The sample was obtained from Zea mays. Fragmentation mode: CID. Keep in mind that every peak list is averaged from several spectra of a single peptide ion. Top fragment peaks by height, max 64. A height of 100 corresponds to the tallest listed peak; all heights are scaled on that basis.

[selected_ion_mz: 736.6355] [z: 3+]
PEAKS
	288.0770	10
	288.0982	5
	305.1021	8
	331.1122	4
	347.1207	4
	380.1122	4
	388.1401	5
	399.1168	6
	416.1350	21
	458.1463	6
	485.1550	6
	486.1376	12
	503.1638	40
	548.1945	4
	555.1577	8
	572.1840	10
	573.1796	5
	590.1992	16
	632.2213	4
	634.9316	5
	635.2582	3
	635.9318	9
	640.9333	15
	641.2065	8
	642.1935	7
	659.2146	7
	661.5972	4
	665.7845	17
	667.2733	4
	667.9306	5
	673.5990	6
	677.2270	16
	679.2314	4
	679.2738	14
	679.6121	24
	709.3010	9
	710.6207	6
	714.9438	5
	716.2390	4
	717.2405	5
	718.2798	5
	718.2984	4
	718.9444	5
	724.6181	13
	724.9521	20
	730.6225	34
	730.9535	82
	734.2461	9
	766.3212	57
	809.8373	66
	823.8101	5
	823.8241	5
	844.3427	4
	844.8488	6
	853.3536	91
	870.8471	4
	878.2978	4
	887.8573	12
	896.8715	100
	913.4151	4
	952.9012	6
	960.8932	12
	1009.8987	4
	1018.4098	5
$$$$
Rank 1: GDDQSSSGGSGSSGEHGKEEGEK
P(correct): 90%
Calculated monoisotopic mass: 2206.8847 Da | Residues whose order the peaks leave open: G1-D2, G11-E15, H16-K23
Ions assigned: b3 = 288.08, a4 = 388.14, b4 = 416.14, b5-H2O = 485.16, b5-NH3 = 486.14, b5 = 503.16, b6-H2O = 572.18, b6-H2O isotope = 573.18, b6 = 590.20, y20^3 = 640.93, b7-H2O = 659.21, y13^2 = 665.78, b7 = 677.23, y21^3 = 679.27, y21^3 isotope = 679.61, y14^2 = 709.30, b8-H2O = 716.24, prec-H2O^3 = 730.62, prec-NH3^3 = 730.95, b8 = 734.25, y16^2 = 766.32, y17^2 = 809.84, y18-H2O^2 = 844.34, y18-NH3^2 = 844.85, y18^2 = 853.35, b10 = 878.30, y19-H2O^2 = 887.86, y19^2 = 896.87, y8 = 913.42, y20^2 = 960.89, y21-NH3^2 = 1009.90, y21^2 = 1018.41